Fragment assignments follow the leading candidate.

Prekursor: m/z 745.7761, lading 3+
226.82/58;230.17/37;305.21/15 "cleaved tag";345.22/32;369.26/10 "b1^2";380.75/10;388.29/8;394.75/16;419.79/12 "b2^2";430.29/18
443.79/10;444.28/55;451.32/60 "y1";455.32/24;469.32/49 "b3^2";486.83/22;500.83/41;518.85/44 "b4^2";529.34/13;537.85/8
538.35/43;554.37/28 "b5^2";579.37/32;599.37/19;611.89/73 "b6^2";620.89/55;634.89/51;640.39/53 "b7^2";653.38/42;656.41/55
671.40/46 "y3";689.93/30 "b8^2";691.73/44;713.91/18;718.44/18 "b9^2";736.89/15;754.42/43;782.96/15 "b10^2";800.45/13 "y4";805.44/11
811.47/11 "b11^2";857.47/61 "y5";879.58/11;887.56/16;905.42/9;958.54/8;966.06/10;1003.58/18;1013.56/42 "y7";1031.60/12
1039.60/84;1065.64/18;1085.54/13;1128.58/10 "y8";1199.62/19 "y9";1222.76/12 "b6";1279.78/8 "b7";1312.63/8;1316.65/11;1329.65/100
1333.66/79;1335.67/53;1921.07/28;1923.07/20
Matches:
* (+304.21)-K(+304.21)TVVADGVGQ(+0.98)GYK(+304.21)	0.99
Mods: a TMTpro tag on the N-terminus, a TMTpro tag on K1, deamidation on Q10 and a TMTpro tag on K13 | Formula: C82[13C]21H170N18[15N]6O29 | Theoretical neutral mass: 2234.3092 Da | Backbone bonds with an ion: 12 of 12 | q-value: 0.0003 | Precursor neutral mass: 2234.306 Da | Residues whose order the peaks leave open: none

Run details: Proteolysis was carried out with trypsin. Tandem mass spectra were obtained on Orbitrap Fusion Lumos.